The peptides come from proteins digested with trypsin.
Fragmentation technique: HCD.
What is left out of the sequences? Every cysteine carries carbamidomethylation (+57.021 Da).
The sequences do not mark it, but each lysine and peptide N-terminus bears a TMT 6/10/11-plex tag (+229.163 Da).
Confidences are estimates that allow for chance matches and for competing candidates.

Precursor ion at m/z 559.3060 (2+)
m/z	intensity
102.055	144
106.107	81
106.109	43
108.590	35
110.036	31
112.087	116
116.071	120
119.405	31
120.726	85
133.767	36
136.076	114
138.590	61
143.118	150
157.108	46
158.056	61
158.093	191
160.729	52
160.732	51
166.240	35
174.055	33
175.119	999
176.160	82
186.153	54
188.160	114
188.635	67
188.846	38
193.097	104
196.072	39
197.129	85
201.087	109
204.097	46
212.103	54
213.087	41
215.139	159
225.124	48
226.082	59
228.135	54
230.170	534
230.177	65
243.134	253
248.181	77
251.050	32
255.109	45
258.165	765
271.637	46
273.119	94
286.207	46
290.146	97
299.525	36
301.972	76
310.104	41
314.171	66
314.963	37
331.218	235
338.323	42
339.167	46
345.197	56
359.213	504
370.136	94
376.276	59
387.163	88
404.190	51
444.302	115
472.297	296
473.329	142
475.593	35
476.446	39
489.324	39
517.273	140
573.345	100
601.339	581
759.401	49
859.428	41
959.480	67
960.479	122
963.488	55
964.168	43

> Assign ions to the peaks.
[(175.12, "y1+"), (290.15, "y2+"), (404.19, "y3+"), (517.27, "y4+"), (759.40, "y6+"), (359.21, "b1+"), (472.30, "b2+"), (601.34, "b3+"), (157.11, "y1-H2O+"), (158.09, "y1-NH3+"), (273.12, "y2-NH3+"), (387.16, "y3-NH3+"), (331.22, "a1+"), (444.30, "a2+"), (573.35, "a3+"), (102.06, "imm E"), (112.09, "imm R-NH3"), (230.17, "cleaved tag")]

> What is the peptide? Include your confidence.
- ELELNDR - 0.99

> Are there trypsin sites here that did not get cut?
No missed sites.

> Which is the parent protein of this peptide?
EG:196F3.2 protein (inc, O76889), residues 191 to 197.